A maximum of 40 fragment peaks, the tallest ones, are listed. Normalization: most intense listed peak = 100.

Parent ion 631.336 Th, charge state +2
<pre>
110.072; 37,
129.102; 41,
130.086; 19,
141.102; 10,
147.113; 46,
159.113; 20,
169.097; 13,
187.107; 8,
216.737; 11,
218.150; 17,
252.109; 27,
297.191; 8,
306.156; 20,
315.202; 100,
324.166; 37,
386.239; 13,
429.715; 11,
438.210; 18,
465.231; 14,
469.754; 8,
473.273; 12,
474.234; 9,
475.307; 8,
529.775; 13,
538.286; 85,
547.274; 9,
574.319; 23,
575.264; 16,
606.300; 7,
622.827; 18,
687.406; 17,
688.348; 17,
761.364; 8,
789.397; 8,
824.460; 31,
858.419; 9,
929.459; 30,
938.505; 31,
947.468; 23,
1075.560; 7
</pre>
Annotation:
ion	m/z
y1 +K	147.113
y2 +A	218.150
y3 +P	315.202
y4 +A	386.239
y5 +S	473.273
y6 +T	574.319
y7 +L	687.406
y8 +H	824.460
y9 +N	938.505
y9++	469.754
y10 +H	1075.560
y10++	538.286
b2 +SV	187.107
b3 +H	324.166
b4 +N	438.210
b5 +H	575.264
b6 +L	688.348
b7 +T	789.397
b9 +SA	947.468
b9++	474.234
y1-H2O	129.102
y1-NH3	130.086
y3-H2O	297.191
y10-NH3++	529.775
b2-H2O	169.097
b3-H2O	306.156
b8-H2O	858.419
b8-H2O++	429.715
b9-H2O	929.459
b9-H2O++	465.231
a2	159.113
a5	547.274
parent-NH3++	622.827
internal HN	252.109
H immonium	110.072
Sequence: SVHNHLTSAPAK
Reliability: 0.99
Monoisotopic mass: 1260.6575 Da; Backbone bonds with an ion: 10 of 11; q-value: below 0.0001; Species: Mus musculus; Precursor neutral mass: 1260.657 Da

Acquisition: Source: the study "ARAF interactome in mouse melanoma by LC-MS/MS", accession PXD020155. Sample: Mus musculus. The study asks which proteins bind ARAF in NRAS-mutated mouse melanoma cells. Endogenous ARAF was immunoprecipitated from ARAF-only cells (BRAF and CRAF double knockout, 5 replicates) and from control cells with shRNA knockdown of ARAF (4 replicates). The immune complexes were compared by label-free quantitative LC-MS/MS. Recorded for this sample: strain: NRAS-mutated mouse melanoma cells; material: cultured melanoma cells; medium: HAM F-12 with 10% fetal bovine serum; extract: anti-ARAF immunoprecipitation, on-bead tryptic digest. The sample was digested using trypsin. Fragmentation by HCD; spectra measured on Q Exactive HF-X.